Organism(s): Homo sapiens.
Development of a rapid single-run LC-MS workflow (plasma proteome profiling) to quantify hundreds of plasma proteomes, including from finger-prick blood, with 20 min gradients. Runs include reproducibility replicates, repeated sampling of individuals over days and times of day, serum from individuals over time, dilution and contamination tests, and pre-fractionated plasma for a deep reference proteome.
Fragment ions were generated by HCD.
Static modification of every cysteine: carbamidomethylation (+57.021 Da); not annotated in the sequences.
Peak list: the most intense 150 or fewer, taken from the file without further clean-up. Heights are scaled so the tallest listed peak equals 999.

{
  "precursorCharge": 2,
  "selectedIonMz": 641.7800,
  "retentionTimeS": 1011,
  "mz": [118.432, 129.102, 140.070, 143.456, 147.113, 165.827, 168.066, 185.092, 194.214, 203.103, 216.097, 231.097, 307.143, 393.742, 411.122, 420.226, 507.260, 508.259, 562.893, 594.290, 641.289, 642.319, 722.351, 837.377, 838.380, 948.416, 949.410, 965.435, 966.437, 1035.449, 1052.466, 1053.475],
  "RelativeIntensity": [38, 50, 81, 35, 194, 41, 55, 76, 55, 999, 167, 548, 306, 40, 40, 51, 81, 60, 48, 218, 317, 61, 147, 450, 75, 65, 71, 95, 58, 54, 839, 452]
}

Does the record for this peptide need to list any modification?
No modification to report.

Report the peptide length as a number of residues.
A total of 11 residues.

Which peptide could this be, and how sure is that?
#1 TESQDQSSLCK: 99%

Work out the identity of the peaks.
203.103,a2
1052.466,y9
231.097,b2
1053.475,y9 isotope
837.377,y7
307.143,y2
594.290,y5
147.113,y1
216.097,int. SQ
722.351,y6
965.435,y8
507.260,y4
838.380,y7 isotope
948.416,y8-NH3
966.437,y8 isotope
1035.449,y9-NH3
420.226,y3
129.102,y1-H2O

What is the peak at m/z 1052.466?
m/z 1052.466 corresponds to y9, i.e. the last 9 residues (SQDQSSLCK), charge 1+.

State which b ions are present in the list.
b2.

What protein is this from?
Selenoprotein P (SELENOP, P49908), residues 19 to 29.

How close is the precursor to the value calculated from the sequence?
From the calculated m/z, 641.7826, an error of -4.1 ppm follows.